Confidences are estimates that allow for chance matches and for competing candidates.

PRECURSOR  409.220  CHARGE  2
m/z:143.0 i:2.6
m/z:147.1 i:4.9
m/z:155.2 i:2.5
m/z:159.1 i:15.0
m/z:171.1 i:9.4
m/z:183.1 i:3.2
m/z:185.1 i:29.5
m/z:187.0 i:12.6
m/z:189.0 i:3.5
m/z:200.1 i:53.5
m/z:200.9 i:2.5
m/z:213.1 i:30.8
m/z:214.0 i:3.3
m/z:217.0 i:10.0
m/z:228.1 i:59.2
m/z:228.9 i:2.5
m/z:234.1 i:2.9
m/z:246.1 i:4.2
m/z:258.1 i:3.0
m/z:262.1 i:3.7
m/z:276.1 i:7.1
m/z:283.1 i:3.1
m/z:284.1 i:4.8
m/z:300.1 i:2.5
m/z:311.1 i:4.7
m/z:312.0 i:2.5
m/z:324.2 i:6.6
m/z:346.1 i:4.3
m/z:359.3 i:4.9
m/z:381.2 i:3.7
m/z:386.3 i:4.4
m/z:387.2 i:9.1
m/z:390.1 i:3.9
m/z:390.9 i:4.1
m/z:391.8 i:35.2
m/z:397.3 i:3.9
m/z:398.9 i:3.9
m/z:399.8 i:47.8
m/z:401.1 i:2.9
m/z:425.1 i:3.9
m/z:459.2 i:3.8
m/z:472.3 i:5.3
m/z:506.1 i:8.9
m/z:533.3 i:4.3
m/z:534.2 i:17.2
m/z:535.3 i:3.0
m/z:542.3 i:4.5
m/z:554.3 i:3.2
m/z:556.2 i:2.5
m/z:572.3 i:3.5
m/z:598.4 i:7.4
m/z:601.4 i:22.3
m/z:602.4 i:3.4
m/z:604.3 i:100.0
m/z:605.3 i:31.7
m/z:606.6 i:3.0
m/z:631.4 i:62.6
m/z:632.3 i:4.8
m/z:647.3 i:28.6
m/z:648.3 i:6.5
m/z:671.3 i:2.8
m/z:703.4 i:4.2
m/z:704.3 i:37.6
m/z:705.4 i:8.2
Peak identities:
147.1 y1
276.1 y2
534.2 y4
647.3 y5
704.3 y6
171.1 b2
284.1 b3
542.3 b5
671.3 b6
387.2 y3-18
143.0 a2
399.8 precursor-18^2
535.3 y4+i
648.3 y5+i
705.4 y6+i
Sequence: LGLEEEK [0.95]
Modified residues: none
Chemical formula: C35H60N8O14
Share of listed intensity explained: 24%
Bond coverage: 5 of 6
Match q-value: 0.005
Stretches of unproven order: none

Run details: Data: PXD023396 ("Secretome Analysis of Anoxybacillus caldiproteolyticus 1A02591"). The analysed material came from Thermaerobacillus caldiproteolyticus. Secreted proteases of a thermophilic deep-sea hydrothermal vent bacterium were surveyed to understand its role in organic nitrogen degradation. The strain was grown in casein medium and the culture supernatant proteome was analysed in a single run. Experimental condition: strain: 1A02591; material: culture supernatant (secretome); medium: casein medium (0.3% casein, 0.2% yeast extract, artificial seawater, pH 7.5); time: 12 h growth at 55°C; extract: TCA/acetone precipitated proteins, trypsin digest; genome: JAEILW000000000. Proteolytic enzyme: trypsin. Recorded with CID fragmentation (instrument: LTQ Orbitrap Elite). MS2 resolution: low (0.5 m/z tolerance).